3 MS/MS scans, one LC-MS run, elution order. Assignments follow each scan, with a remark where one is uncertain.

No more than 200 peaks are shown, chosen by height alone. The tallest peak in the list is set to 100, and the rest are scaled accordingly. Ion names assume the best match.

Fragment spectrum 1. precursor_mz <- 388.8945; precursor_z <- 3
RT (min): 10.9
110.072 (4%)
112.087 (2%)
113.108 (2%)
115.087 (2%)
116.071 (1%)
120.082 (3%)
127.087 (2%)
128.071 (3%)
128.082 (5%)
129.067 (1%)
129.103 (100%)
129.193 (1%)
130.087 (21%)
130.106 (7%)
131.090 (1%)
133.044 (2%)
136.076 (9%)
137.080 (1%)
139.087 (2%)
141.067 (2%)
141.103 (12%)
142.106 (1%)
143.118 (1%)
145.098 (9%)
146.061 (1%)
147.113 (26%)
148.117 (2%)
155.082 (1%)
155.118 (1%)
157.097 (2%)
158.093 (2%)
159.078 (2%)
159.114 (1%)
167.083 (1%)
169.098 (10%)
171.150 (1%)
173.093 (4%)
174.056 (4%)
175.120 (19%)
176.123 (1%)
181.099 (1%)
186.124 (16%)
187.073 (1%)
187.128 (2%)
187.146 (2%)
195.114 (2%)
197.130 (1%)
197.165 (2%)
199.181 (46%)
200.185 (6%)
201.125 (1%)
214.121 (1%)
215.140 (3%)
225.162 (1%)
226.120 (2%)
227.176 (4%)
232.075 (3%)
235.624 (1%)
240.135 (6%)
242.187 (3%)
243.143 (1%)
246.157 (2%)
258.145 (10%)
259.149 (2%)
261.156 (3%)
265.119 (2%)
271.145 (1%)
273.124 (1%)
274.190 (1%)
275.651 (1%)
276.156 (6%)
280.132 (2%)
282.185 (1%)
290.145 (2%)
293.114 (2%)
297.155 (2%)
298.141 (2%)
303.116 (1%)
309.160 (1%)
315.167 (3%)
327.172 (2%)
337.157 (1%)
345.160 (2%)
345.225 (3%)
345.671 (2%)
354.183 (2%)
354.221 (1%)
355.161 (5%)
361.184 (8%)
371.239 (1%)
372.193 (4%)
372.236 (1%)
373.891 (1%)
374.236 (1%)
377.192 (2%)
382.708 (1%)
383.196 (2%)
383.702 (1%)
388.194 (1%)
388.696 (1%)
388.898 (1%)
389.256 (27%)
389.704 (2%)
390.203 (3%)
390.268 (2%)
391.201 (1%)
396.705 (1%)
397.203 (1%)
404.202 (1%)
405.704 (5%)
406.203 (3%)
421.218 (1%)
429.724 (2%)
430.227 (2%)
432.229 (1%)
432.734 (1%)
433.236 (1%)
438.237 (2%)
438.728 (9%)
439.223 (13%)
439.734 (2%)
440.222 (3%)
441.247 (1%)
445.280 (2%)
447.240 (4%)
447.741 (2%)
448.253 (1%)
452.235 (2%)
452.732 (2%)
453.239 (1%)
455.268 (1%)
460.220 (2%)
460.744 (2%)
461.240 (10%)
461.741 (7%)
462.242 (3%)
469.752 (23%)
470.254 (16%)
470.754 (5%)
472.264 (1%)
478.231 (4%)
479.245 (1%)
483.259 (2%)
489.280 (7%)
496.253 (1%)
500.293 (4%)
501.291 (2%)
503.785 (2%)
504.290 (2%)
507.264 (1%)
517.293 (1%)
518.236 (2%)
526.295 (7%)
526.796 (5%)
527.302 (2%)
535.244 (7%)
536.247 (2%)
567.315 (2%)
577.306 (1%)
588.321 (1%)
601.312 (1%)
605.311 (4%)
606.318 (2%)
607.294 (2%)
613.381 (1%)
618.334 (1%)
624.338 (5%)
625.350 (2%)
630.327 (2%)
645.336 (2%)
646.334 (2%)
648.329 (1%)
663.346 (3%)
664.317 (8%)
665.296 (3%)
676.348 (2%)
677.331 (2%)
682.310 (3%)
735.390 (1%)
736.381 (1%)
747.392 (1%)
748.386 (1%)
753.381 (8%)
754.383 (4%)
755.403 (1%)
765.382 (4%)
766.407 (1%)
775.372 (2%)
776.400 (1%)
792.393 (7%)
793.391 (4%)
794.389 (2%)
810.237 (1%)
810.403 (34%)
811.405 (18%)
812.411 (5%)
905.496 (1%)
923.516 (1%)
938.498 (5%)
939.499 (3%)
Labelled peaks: 147.113: y1 +K, 276.156: y2 +E, 439.223: y3 +Y, 624.338: y4 +K(cam), 753.381: y5 +E, 377.192: y5^2, 810.403: y6 +G, 405.704: y6^2, 938.498: y7 +K, 469.752: y7^2, 526.295: y8^2 +I, 227.176: b2 +LI, 129.103: y1-H2O, 130.087: y1-NH3, 258.145: y2-H2O, 792.393: y6-H2O, 460.744: y7-H2O^2, 461.240: y7-NH3^2, 517.293: y8-H2O^2, 199.181: a2, 297.155: KGE-H2O internal, 315.167: KGE internal, 460.220: EK(cam)Y-H2O internal, 478.231: EK(cam)Y internal, 136.076: imm Y, 130.106: y1-H2O iso1, 131.090: y1-NH3 iso1, 137.080: imm Y iso1, 148.117: y1 iso1, 200.185: a2 iso1, 259.149: y2-H2O iso1, 406.203: y6^2 iso1, 440.222: y3 iso1, 461.741: y7-NH3^2 iso1, 462.242: y7-NH3^2 iso2, 470.254: y7^2 iso1, 470.754: y7^2 iso2, 526.796: y8^2 iso1, 527.302: y8^2 iso2, 754.383: y5 iso1, 793.391: y6-H2O iso1, 794.389: y6-H2O iso2, 811.405: y6 iso1, 812.411: y6 iso2, 939.499: y7 iso1
Sequence: LIKGEK(cam)YEK, favoured; or LIKGE(cam)KYEK, outside chance
Measured neutral mass: 1163.662 Da

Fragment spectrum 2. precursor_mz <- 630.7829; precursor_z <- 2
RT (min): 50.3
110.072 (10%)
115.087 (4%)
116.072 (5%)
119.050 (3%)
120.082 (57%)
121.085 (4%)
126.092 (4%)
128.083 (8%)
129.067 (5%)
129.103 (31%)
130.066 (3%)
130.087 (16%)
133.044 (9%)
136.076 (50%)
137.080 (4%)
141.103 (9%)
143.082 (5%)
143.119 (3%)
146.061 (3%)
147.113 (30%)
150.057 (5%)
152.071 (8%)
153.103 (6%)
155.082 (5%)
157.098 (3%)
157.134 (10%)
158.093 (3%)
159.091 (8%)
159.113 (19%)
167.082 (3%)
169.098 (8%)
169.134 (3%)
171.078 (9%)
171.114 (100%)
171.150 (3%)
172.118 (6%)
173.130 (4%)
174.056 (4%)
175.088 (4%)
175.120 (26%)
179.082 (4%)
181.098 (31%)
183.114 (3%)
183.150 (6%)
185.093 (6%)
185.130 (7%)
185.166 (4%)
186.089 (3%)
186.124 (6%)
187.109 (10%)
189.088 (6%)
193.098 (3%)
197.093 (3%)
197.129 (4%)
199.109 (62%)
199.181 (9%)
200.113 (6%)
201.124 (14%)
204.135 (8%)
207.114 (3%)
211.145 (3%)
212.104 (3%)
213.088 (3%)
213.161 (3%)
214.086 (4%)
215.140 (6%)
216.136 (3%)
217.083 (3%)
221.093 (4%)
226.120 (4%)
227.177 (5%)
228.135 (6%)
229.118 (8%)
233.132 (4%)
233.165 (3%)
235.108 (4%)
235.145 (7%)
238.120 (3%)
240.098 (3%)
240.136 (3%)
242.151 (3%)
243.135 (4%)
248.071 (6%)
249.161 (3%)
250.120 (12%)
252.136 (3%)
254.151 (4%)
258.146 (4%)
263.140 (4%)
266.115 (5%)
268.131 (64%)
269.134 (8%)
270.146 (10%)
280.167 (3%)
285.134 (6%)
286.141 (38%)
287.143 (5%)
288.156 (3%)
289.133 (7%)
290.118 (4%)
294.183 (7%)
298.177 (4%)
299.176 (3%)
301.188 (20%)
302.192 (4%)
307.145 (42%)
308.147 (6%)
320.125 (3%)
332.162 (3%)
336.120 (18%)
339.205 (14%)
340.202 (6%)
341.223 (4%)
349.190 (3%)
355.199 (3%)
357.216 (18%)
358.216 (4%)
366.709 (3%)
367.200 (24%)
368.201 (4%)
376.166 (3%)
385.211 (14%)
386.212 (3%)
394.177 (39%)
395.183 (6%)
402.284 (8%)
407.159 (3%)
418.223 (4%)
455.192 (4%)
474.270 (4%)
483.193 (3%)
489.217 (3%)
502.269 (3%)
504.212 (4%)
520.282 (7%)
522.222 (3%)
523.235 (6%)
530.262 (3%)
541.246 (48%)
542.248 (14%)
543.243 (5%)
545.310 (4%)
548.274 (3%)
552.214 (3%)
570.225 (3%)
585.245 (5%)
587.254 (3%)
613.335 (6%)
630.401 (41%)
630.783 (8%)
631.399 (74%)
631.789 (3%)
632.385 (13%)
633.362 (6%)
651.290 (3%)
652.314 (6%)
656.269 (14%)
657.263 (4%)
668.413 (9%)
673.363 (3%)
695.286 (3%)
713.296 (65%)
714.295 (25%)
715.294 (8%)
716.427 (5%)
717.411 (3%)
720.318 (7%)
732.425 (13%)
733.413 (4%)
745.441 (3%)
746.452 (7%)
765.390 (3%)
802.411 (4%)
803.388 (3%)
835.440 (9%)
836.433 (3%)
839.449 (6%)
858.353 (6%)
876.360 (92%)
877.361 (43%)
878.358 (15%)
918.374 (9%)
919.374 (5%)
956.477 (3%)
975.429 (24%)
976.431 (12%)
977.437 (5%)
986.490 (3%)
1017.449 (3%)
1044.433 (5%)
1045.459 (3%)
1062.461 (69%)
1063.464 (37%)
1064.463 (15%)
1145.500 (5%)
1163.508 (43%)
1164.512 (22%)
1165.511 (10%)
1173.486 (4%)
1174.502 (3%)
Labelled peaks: 147.113: y1 +K, 307.145: y2 +C(cam), 394.177: y3 +S, 541.246: y4 +F, 656.269: y5 +D, 713.296: y6 +G, 876.360: y7 +Y, 975.429: y8 +V, 1062.461: y9 +S, 1163.508: y10 +T, 199.109: b2 +PT, 286.141: b3 +S, 385.211: b4 +V, 548.274: b5 +Y, 720.318: b7 +GD, 129.103: y1-H2O, 130.087: y1-NH3, 289.133: y2-H2O, 290.118: y2-NH3, 376.166: y3-H2O, 523.235: y4-H2O, 320.125: y5-NH3^2, 695.286: y6-H2O, 858.353: y7-H2O, 1145.500: y10-H2O, 181.098: b2-H2O, 268.131: b3-H2O, 367.200: b4-H2O, 530.262: b5-H2O, 171.114: a2, 258.146: a3, 357.216: a4, 520.282: a5, 630.783: precursor^2, 159.113: SV-CO internal, 169.098: SV-H2O internal, 171.078: TS-H2O internal, 187.109: SV internal, 189.088: TS internal, 193.098: YG-CO internal, 207.114: FS-CO internal, 221.093: YG internal, 235.108: FS internal, 235.145: VY-CO internal, 248.071: SC(cam) internal, 263.140: VY internal, 270.146: TSV-H2O internal, 288.156: TSV internal, 336.120: YGD internal, 407.159: GDFS internal, 483.193: YGDF internal, 120.082: imm F, 133.044: imm C(cam), 136.076: imm Y, 121.085: imm F iso1, 137.080: imm Y iso1, 172.118: a2 iso1, 200.113: b2 iso1, 269.134: b3-H2O iso1, 287.143: b3 iso1, 308.147: y2 iso1, 358.216: a4 iso1, 368.201: b4-H2O iso1, 386.212: b4 iso1, 395.183: y3 iso1, 542.248: y4 iso1, 714.295: y6 iso1, 715.294: y6 iso2, 877.361: y7 iso1, 878.358: y7 iso2, 976.431: y8 iso1, 977.437: y8 iso2, 1063.464: y9 iso1, 1064.463: y9 iso2, 1164.512: y10 iso1, 1165.511: y10 iso2
Sequence: PTSVYGDFSC(cam)K, secure
Molecular formula: C55H81N13O19S
Intensity explained: 66%
Measured neutral mass: 1259.551 Da

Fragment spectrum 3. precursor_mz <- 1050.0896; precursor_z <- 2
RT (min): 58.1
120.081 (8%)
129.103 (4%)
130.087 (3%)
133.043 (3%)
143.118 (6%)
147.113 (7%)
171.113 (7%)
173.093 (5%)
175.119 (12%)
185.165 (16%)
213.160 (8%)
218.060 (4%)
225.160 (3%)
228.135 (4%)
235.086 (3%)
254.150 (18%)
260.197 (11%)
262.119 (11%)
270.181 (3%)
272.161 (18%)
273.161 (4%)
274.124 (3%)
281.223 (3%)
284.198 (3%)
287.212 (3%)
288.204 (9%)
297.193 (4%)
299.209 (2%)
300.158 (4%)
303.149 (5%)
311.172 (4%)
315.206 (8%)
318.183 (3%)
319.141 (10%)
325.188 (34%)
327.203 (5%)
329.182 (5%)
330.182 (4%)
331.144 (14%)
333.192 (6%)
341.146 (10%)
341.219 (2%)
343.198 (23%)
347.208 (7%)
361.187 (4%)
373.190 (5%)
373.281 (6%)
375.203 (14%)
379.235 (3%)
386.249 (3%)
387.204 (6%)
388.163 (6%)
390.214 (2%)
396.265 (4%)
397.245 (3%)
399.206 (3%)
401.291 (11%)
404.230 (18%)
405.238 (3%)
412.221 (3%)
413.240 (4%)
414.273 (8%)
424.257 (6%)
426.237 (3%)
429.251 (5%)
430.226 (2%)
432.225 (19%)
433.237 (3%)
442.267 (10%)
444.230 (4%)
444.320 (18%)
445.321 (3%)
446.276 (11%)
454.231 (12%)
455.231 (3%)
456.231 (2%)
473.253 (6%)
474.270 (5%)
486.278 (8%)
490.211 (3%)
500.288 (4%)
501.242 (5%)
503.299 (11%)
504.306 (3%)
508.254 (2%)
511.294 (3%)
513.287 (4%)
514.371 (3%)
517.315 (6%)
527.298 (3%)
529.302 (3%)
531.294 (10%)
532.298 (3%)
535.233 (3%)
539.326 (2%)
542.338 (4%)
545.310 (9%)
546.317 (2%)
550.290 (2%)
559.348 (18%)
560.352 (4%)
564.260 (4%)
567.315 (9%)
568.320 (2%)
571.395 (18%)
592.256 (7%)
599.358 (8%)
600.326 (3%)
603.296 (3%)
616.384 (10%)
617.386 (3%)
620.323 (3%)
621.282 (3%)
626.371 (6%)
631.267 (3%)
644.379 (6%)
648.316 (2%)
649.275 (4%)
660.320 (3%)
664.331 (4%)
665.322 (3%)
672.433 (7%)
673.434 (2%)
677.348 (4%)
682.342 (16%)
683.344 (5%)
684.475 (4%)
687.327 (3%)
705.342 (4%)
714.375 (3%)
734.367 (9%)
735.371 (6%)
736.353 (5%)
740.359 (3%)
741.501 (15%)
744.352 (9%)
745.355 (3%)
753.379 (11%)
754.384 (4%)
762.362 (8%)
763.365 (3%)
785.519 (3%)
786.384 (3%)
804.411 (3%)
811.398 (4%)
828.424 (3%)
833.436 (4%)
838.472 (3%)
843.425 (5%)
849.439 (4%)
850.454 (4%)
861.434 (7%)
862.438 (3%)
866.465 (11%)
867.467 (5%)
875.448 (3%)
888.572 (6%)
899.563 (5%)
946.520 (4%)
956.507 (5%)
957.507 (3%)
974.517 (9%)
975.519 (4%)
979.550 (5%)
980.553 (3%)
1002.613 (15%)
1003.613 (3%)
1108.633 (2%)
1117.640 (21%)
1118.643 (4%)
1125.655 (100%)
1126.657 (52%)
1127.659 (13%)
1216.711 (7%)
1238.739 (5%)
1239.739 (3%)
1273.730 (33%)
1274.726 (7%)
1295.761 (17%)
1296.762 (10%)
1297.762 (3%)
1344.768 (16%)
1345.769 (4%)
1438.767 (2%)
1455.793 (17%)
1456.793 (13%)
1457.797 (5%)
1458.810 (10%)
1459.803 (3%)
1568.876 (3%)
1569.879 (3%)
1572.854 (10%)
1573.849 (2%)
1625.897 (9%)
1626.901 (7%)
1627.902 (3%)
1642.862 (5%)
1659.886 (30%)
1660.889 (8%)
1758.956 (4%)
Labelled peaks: 147.113: y1 +K, 260.197: y2 +L, 373.281: y3 +L, 444.320: y4 +A, 559.348: y5 +D, 672.433: y6 +I, 785.519: y7 +L, 899.563: y8 +N, 1125.655: y10 +PE, 1238.739: y11 +I, 1295.761: y12 +G, 1455.793: y13 +C(cam), 1568.876: y14 +L, 1625.897: y15 +G, 213.160: b2 +LV, 270.181: b3 +G, 327.203: b4 +G, 474.270: b5 +F, 531.294: b6 +G, 644.379: b7 +L, 804.411: b8 +C(cam), 861.434: b9 +G, 974.517: b10 +I, 129.103: y1-H2O, 130.087: y1-NH3, 1108.633: y10-NH3, 1438.767: y13-NH3, 513.287: b6-H2O, 626.371: b7-H2O, 843.425: b9-H2O, 956.507: b10-H2O, 185.165: a2, 299.209: a4, 446.276: a5, 503.299: a6, 616.384: a7, 833.436: a9, 946.520: a10, 262.119: GGF internal, 300.158: IDA internal, 318.183: FGL internal, 319.141: GGFG internal, 331.144: GLC(cam) internal, 341.146: PEN internal, 341.219: NLI internal, 361.187: VGGF internal, 375.203: GFGL internal, 388.163: GLC(cam)G internal, 413.240: LIDA internal, 444.230: LC(cam)GI internal, 454.231: IPEN internal, 567.315: PENLI internal, 682.342: PENLID internal, 120.081: imm F, 133.043: imm C(cam), 445.321: y4 iso1, 455.231: IPEN internal iso1, 504.306: a6 iso1, 532.298: b6 iso1, 560.352: y5 iso1, 568.320: PENLI internal iso1, 617.386: a7 iso1, 673.434: y6 iso1, 683.344: PENLID internal iso1, 862.438: b9 iso1, 957.507: b10-H2O iso1, 975.519: b10 iso1, 1126.657: y10 iso1, 1127.659: y10 iso2, 1239.739: y11 iso1, 1296.762: y12 iso1, 1297.762: y12 iso2, 1456.793: y13 iso1, 1457.797: y13 iso2, 1569.879: y14 iso1, 1626.901: y15 iso1, 1627.902: y15 iso2
Sequence: LVGGFGLC(cam)GIPENLIDALLK, secure
Molecular formula: C96H159N23O27S
Intensity explained: 45%
Measured neutral mass: 2098.165 Da

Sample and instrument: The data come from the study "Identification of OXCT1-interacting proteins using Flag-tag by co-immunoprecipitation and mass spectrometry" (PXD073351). Sample species: Homo sapiens. Flag immunoprecipitation from Huh7 cells, Flag peptide elution, SDS-PAGE with Coomassie staining, band excision, TCEP reduction, iodoacetamide alkylation, in-gel trypsin digestion; LC-MS/MS on Q Exactive HF-X. The sample: strain: Huh7; material: cells; extract: Flag immunoprecipitate, in-gel trypsin digest. Digestion enzyme: trypsin. MS/MS on Q Exactive HF-X, fragmentation by HCD.